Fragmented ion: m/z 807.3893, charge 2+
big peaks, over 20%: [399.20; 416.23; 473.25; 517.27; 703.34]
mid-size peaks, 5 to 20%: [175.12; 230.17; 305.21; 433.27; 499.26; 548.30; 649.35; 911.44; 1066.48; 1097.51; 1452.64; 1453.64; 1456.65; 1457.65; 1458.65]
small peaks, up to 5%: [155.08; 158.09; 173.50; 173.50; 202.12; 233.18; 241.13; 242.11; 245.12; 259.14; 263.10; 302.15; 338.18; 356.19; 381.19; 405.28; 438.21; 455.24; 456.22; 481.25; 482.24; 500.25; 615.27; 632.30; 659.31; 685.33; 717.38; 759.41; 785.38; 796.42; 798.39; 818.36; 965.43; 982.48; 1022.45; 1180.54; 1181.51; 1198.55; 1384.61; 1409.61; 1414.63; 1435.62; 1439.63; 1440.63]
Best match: [TMTpro]-QDTFDADTPGSR [99%]
Formula: C61[13C]7H105N17[15N]2O26
Theoretical neutral mass: 1612.7654 Da
Mass error: -0.8 ppm
Explained intensity: 69%
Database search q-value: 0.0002
Source protein: Voltage-dependent L-type calcium channel subunit beta-1 (Cacnb1, P54283)
Protein's organism: Rattus norvegicus
Residues whose order the peaks leave open: P9-S11
Matched peaks:
155.08  PG internal
158.09  y1-NH3
175.12  y1
242.11  PGS internal
245.12  y2-NH3
263.10  FD internal
302.15  y3-NH3
305.21  cleaved tag
399.20  y4-NH3
405.28  a1
416.23  y4
433.27  b1
499.26  y5-H2O
500.25  y5-NH3
517.27  y5
548.30  b2
615.27  y6-NH3
632.30  y6
649.35  b3
685.33  y7-H2O
703.34  y7
796.42  b4
798.39  precursor-H2O++
818.36  y8
911.44  b5
965.43  y9
982.48  b6
1066.48  y10
1097.51  b7
1180.54  b8-H2O
1181.51  y11
1198.55  b8

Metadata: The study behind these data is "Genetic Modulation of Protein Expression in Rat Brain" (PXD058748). Sampled organism(s): Rattus norvegicus. Recorded for this sample: material: whole brain. Protease for the digest: trypsin. MS/MS on Orbitrap Fusion, fragmentation by HCD.